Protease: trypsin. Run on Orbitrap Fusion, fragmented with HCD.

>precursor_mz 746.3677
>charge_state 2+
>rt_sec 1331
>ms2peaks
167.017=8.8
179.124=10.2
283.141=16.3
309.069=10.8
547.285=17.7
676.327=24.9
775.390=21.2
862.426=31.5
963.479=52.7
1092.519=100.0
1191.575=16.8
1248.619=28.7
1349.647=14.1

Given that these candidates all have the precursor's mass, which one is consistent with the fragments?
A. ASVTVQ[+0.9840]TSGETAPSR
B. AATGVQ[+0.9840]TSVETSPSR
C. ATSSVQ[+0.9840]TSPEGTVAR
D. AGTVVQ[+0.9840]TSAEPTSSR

Candidate B. The b and y ions that match come to 1 for A, 9 for B, 1 for C and 2 for D.

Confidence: confident
Peak assignments:
m/z 283.141: b(4)-H2O
m/z 547.285: y(5)
m/z 676.327: y(6)
m/z 775.390: y(7)
m/z 862.426: y(8)
m/z 963.479: y(9)
m/z 1092.519: y(10)
m/z 1191.575: y(11)
m/z 1248.619: y(12)
m/z 1349.647: y(13)